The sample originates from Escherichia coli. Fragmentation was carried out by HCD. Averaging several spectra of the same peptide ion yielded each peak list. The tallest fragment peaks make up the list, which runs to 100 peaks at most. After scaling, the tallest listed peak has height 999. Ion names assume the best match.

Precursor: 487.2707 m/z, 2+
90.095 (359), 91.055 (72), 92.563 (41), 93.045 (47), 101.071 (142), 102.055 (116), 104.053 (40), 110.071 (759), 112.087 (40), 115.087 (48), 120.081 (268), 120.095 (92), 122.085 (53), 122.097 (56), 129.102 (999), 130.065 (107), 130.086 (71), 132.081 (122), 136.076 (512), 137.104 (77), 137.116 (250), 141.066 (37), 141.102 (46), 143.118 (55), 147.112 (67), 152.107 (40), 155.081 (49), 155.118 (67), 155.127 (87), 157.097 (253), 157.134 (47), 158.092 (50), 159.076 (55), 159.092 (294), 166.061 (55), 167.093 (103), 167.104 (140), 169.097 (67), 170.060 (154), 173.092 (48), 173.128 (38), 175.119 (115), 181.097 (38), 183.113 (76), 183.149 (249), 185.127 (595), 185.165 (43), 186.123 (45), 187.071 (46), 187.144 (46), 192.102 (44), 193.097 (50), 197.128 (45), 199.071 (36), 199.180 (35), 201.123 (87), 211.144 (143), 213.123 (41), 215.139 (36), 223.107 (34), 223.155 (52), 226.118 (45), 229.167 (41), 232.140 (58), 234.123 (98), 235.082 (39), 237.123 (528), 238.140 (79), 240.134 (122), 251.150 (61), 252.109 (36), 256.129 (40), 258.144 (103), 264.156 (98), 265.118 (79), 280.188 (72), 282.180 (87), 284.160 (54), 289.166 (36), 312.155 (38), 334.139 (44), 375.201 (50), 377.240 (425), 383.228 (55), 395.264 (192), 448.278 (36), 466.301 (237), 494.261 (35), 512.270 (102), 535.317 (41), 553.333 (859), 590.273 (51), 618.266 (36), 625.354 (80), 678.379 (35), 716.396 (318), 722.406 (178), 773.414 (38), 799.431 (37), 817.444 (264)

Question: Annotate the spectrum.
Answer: 185.127 y1, 395.264 y3, 466.301 y4, 553.333 y5, 716.396 y6, 817.444 y7, 157.097 b2, 258.144 b3, 535.317 y5-H2O, 799.431 y7-H2O, 240.134 b3-H2O, 129.102 a2, 256.129 internal SAP, 282.180 internal APL, 136.076 immonium Y

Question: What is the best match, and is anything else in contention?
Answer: GVTYSAPLR[+10.0083] (near certain, 99%)

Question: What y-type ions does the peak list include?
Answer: y1, y3, y4, y5, y6 and y7.

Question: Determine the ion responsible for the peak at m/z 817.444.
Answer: Identity of m/z 817.444: y7 - the last 7 residues (TYSAPLR), charge 1+.

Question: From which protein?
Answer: DNA-directed RNA polymerase subunit beta (rpoB, P0A8V2), residues 89 to 97.

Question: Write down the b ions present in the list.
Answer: b2 and b3.